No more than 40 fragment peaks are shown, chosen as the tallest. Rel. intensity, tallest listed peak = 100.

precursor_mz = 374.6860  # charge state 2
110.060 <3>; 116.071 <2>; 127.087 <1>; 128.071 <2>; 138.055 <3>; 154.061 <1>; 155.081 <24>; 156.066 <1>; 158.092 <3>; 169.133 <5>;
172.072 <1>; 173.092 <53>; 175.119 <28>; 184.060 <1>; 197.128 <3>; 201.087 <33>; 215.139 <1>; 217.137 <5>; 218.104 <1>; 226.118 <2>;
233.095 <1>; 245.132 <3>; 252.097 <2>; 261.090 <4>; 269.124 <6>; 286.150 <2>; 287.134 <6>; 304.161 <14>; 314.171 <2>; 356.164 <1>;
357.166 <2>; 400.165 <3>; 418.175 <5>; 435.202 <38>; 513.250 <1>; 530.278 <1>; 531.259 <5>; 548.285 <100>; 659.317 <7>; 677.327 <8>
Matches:
1. AELMER, very strong, 98%
Modified residues: none
Calculated mass: 747.3585 Da
Measured neutral mass: 747.357 Da
Peaks accounted for:
110.060 <3> unassigned; 116.071 <2> unassigned; 127.087 <1> unassigned; 128.071 <2> unassigned; 138.055 <3> unassigned; 154.061 <1> unassigned; 155.081 <24> unassigned; 156.066 <1> unassigned; 158.092 <3> y1-NH3+; 169.133 <5> unassigned;
172.072 <1> unassigned; 173.092 <53> a2+; 175.119 <28> y1+; 184.060 <1> unassigned; 197.128 <3> unassigned; 201.087 <33> b2+; 215.139 <1> unassigned; 217.137 <5> int(LM-CO); 218.104 <1> unassigned; 226.118 <2> unassigned;
233.095 <1> int(ME-CO); 245.132 <3> int(LM); 252.097 <2> unassigned; 261.090 <4> int(ME); 269.124 <6> unassigned; 286.150 <2> y2-H2O+; 287.134 <6> y2-NH3+; 304.161 <14> y2+; 314.171 <2> b3+; 356.164 <1> unassigned;
357.166 <2> unassigned; 400.165 <3> unassigned; 418.175 <5> y3-NH3+; 435.202 <38> y3+; 513.250 <1> unassigned; 530.278 <1> y4-H2O+; 531.259 <5> y4-NH3+; 548.285 <100> y4+; 659.317 <7> y5-H2O+; 677.327 <8> y5+

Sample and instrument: The sample originates from Homo sapiens. The peptides result from digestion with trypsin. MS2 fragmentation method: HCD.